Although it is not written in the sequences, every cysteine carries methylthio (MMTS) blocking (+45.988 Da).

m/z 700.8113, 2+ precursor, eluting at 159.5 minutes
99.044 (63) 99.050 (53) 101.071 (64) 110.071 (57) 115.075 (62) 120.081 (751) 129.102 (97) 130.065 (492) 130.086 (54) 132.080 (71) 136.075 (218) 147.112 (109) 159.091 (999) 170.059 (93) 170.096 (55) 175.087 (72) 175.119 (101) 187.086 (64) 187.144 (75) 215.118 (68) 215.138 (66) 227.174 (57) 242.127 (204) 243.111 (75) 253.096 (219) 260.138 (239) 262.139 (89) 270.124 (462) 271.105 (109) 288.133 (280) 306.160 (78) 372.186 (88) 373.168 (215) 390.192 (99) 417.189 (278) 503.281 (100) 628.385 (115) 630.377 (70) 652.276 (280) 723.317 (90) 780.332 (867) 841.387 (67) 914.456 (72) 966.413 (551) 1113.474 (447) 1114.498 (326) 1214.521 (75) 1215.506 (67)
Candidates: {"WTFWGACLQDK": "very strong, 99%"}
Mods: only the fixed ones | Theoretical neutral mass: 1399.6053 Da | Precursor mass error: +2.0 ppm | Backbone bonds with an ion: 10 of 10 | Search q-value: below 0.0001 | Protein's organism: Saccharomyces cerevisiae | Neutral mass: 1399.608 Da | Residues the ladder does not order: none
Labelled peaks:
| m/z | ion |
|---|---|
| 101.071 | Imm-Q |
| 120.081 | Imm-F |
| 129.102 | y1-18 |
| 130.086 | y1-17 |
| 147.112 | y1 |
| 159.091 | Imm-W |
| 260.138 | a2 |
| 262.139 | y2 |
| 270.124 | b2-18 |
| 288.133 | b2 |
| 372.186 | y3-18 |
| 373.168 | y3-17 |
| 390.192 | y3 |
| 417.189 | b3-18 |
| 503.281 | y4 |
| 652.276 | y5 |
| 723.317 | y6 |
| 780.332 | y7 |
| 966.413 | y8 |
| 1113.474 | y9 |
| 1214.521 | y10 |

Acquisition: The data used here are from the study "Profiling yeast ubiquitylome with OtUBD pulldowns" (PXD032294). The sample analysed here came from Saccharomyces cerevisiae. Experimental condition: material: whole cell lysate, affinity pulldown eluate; medium: YPD; time: mid-exponential phase. enzyme=trypsin. The mass spectrometer used for acquisition was Q Exactive.